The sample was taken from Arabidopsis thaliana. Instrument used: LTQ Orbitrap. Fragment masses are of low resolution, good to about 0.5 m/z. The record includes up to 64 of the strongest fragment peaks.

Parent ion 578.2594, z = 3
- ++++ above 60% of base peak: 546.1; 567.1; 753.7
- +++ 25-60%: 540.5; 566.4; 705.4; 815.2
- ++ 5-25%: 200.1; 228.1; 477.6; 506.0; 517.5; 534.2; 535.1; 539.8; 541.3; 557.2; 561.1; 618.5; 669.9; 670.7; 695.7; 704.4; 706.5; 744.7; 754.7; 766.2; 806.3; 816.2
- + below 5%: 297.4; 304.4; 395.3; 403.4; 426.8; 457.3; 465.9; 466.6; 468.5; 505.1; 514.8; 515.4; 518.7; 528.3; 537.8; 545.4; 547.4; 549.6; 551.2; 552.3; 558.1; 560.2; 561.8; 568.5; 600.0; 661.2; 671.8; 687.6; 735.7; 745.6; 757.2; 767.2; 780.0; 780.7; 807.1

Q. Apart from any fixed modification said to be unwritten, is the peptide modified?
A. Yes, namely phosphorylation on S3 and oxidation on M9.

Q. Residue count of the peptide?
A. Residue count: 15.

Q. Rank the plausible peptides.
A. NLS[Phospho]GKAETM[Oxidation]STNVER, probability 0.95

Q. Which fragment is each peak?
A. b2 (228.1) | b3 (395.3) | b9-H3PO4 2+ (465.9) | y4 (517.5) | y14 3+ (540.5) | y12 2+ (669.9) | y13-H3PO4 2+ (704.4) | y6 (705.4) | y6 iso1 (706.5) | y13-H2O 2+ or y13-NH3 2+ (744.7) | y13 2+ (753.7)

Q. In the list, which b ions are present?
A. b2 and b3.

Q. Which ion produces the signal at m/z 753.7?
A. The annotation at m/z 753.7 is y13 2+, which stands for the last 13 residues (SGKAETMSTNVER), charge 2+.

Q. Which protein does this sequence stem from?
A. Protein HLB1 (HLB1, Q9FHY8), residues 477 to 491.